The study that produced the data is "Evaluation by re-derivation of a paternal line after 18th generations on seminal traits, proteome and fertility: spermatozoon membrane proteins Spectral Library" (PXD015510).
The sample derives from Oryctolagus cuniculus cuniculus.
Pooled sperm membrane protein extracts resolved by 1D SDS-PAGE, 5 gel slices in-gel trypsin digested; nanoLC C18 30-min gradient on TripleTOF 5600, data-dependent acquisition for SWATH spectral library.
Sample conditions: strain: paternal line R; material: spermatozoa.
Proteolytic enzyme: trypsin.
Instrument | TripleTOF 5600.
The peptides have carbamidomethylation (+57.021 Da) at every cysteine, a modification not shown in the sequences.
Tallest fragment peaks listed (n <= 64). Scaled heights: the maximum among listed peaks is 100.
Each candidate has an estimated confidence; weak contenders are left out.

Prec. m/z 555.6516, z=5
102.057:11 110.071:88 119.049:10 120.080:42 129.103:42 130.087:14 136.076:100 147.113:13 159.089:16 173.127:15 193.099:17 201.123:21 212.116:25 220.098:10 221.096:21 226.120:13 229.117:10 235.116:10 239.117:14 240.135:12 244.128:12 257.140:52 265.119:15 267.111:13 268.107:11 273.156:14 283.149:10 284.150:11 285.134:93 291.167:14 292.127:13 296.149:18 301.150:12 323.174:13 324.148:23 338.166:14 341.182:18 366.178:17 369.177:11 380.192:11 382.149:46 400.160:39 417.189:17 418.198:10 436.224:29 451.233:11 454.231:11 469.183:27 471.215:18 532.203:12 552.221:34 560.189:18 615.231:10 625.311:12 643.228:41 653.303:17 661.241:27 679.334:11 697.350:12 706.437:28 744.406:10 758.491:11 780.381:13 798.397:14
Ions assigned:
y1 +K 147.11
y3 +SG 291.17
y4 +Y 454.23
y6 +DK 697.35
y7 +T 798.40
b2 +HF 285.13
b3 +D 400.16
b4 +C 560.19
b5 +T 661.24
y1-18 129.10
y1-17 130.09
y3-18 273.16
y4-18 436.22
y5-17^2+ 283.15
y6-18 679.33
y7-18 780.38
b3-18 382.15
b5-18 643.23
a2 257.14
TV-28 internal 173.13
TV internal 201.12
VE internal 229.12
DK internal 244.13
FHW internal 471.22
E immonium 102.06
H immonium 110.07
F immonium 120.08
Y immonium 136.08
Possible identities: {"HFDCTVEGSIFHWCSLTDKYSGK": "90%"}
Error: -1.7 ppm
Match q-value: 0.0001
Source protein: Epididymal protein 52 (EP52-c1, O97690)
Organism: Oryctolagus cuniculus
Neutral mass: 2773.222 Da
Order taken from the database: H1-F2, V6-L16, D18-K19, S21-G22